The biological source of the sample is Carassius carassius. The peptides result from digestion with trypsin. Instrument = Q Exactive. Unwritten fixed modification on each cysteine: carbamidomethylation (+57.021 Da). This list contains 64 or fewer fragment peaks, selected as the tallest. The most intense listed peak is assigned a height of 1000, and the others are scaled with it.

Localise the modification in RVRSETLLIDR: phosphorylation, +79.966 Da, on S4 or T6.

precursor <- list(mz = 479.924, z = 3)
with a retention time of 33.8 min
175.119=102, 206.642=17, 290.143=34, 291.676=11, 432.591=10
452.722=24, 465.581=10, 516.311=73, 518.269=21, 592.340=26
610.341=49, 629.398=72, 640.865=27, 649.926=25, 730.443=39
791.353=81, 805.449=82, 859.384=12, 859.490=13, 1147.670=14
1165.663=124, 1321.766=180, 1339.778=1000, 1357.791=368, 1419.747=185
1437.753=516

S4 bears the modification, and the peptide is RVRS[+79.9663]ETLLIDR. Looking at y6 at 730.443 and y7 at 859.490, the match is with S4, not with T6.

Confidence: 0.99
Peak labels: 175.119 is y1; 206.642 is b3++; 290.143 is y2; 452.722 is b7-H2O++; 516.311 is y4; 518.269 is b8++; 592.340 is y10-H3PO4++; 610.341 is b5-H3PO4; 629.398 is y5; 730.443 is y6; 791.353 is b6-H2O; 859.490 is y7; 1165.663 is b10-H3PO4; 1437.753 is p